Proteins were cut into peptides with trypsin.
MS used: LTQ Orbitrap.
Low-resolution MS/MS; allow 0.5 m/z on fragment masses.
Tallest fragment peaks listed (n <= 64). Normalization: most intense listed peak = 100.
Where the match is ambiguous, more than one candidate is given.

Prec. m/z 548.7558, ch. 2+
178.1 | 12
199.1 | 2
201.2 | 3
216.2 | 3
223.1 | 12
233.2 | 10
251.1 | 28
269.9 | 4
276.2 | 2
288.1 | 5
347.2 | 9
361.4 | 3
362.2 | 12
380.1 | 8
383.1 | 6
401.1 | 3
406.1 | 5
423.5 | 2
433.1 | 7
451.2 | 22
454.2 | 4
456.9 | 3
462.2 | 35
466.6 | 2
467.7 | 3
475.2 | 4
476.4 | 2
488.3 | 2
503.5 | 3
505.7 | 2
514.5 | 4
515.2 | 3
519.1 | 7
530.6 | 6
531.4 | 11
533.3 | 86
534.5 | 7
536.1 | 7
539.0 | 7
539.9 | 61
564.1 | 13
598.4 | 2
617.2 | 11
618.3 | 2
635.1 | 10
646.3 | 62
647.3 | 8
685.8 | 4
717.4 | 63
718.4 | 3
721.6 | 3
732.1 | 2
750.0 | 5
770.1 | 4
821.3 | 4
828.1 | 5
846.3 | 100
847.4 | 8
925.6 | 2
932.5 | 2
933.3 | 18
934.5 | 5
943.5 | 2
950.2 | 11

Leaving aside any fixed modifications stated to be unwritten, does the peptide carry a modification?
No modifications to list.

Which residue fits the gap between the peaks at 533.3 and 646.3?
The separation is 113.0, consistent with leucine or isoleucine (L/I) at residue mass 113.1.

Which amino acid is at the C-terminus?
Lysine, written K.

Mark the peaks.
276.2 y(2) +EK, 347.2 y(3) +A, 462.2 y(4) +D, 533.3 y(5) +A, 646.3 y(6) +L, 717.4 y(7) +A, 846.3 y(8) +E, 933.3 y(9) +S, 251.1 b(2) +YS, 380.1 b(3) +E, 451.2 b(4) +A, 564.1 b(5) +L, 821.3 b(8) +ADA, 515.2 y(5)-H2O, 233.2 b(2)-H2O, 362.2 b(3)-H2O, 433.1 b(4)-H2O, 617.2 b(6)-H2O, 223.1 a(2), 539.9 parent-H2O++, 534.5 y(5) iso1, 618.3 b(6)-H2O iso1, 647.3 y(6) iso1, 718.4 y(7) iso1, 847.4 y(8) iso1, 934.5 y(9) iso1

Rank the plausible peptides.
YSEALADAEK
Conf.: confident, 99%
Not ruled out: none

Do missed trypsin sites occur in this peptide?
Zero.